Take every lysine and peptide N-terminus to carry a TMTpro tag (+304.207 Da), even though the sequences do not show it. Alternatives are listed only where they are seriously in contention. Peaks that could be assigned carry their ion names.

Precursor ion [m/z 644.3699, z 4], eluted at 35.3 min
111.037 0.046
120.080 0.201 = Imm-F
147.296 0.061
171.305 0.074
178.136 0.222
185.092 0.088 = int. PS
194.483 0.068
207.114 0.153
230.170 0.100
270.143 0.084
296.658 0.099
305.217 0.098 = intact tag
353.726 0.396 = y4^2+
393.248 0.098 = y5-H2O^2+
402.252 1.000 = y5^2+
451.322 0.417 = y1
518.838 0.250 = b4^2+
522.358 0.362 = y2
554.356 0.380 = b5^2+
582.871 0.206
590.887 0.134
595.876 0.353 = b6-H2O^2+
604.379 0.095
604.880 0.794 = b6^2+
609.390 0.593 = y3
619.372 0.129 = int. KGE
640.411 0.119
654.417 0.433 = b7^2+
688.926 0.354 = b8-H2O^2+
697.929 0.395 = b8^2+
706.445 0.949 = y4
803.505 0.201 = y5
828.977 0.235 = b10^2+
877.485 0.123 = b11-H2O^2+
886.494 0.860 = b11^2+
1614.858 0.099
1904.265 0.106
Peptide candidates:
#1 LKGEATVSFDDPPSAK (confident)
Formula: C97[13C]21H191N21[15N]6O35
Theoretical neutral mass: 2573.4523 Da
Share of listed intensity explained: 84%
Backbone bonds with an ion: 11 of 15
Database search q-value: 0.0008
From protein: RNA-binding protein FUS (FUS, P35637)
Location: 333-348
Organism: Homo sapiens
Residues whose order the peaks leave open: L1-E4, F9-D10

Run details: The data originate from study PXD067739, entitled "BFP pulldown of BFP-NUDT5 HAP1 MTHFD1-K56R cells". In terms of species, the sample is from Homo sapiens. Sample conditions: strain: HAP1; material: cells; genotype: MTHFD1 K56R; extract: BFP pulldown. Enzymatic digestion was performed using trypsin. Tandem mass spectra were obtained on Orbitrap Fusion Lumos by means of HCD fragmentation.